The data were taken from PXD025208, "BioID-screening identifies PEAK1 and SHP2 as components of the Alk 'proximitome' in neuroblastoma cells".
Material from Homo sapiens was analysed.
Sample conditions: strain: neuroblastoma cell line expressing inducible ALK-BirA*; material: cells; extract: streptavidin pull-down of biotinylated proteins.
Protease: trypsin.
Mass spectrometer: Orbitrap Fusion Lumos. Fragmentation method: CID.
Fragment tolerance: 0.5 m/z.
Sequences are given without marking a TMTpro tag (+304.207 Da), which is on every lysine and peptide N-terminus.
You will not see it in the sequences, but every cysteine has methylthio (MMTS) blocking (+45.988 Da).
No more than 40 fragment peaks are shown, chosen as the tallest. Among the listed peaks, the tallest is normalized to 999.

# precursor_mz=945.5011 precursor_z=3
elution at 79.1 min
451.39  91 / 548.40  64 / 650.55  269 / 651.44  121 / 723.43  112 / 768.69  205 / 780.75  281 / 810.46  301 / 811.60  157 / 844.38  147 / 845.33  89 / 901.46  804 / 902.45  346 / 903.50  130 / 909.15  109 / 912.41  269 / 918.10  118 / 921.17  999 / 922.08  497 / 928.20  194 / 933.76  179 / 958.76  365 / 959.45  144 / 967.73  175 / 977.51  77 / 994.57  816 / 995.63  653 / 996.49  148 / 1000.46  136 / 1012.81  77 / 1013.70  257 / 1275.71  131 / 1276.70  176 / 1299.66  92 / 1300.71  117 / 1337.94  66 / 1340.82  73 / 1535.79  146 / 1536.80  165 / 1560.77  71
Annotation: y8+ 844.38; y9+ 901.46; y9++ 451.39; y10+ 1000.46; y13+ 1299.66; y13++ 650.55; y15++ 780.75; y18++ 921.17; y20++ 1012.81; b4+ 723.43; b5+ 810.46; b7+ 994.57; b10+ 1275.71; b12+ 1535.79; b12++ 768.69; b15++ 918.10; b16++ 967.73; b7-NH3+ 977.51; b15-H2O++ 909.15; b16-H2O++ 958.76; a3+ 548.40; y18-NH3++ or y18-H2O++ 912.41; b5+ isotope 811.60; y8+ isotope 845.33; y9+ isotope 902.45; b7+ isotope 995.63; b12+ isotope 1536.80
Proposed sequence: LASFSPSPPSPYPTTVGPVESSGLR
Certainty: high
Could also be: none
PTMs: only the fixed ones | Elemental formula: C122[13C]7H201N29[15N]2O40 | Explained intensity: 77% | Backbone bonds with an ion: 8 of 24 | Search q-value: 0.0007 | From protein: Transmembrane protein 209 (TMEM209, Q96SK2) | Species: Homo sapiens | Order not fixed by the main ion series: L1-F4, P6-S7, P8-S10, P11-Y12, P13-T15, P18-R25